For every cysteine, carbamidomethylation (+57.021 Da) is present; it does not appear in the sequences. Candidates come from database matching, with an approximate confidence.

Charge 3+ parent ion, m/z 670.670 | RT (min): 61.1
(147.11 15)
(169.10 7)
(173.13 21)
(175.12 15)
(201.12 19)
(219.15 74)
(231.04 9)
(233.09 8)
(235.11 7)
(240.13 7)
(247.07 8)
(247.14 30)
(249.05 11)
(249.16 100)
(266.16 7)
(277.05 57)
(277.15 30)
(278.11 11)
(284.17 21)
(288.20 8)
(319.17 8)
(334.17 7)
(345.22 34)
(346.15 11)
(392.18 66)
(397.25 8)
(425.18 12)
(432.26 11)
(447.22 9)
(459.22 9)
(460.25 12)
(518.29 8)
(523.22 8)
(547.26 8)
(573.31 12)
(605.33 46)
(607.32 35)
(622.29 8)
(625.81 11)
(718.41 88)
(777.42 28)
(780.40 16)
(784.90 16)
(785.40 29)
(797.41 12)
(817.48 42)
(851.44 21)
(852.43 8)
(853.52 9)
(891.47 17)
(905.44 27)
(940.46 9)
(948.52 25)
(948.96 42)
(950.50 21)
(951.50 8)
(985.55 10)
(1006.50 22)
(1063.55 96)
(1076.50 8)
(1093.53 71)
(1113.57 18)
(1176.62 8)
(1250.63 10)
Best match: ISSETLQ[Deamidated]HYVASNFLSGR
Reliability: 95%
PTMs: deamidation on Q7; Share of listed intensity explained: 17%; Cleavages seen: 11 of 17; Protein match: Cytochrome b-c1 complex subunit 2, mitochondrial (PSYICH_LOCUS1411, A0A9P0G6Y1); Taxon: Psylliodes chrysocephalus
Labelled peaks:
173.13  a2
175.12  y1
201.12  b2
319.17  y3
432.26  y4
625.81  y11(2+)
780.40  y7
797.41  y14(2+)
851.44  y8
905.44  y16(2+)
948.96  y17(2+)
950.50  y9
1113.57  y10
1250.63  y11

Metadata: Material from Psylliodes chrysocephalus was analysed. Recorded for this sample: material: whole body, adult females (pool of 4). Digestion was done with trypsin. Instrument: Q Exactive, HCD.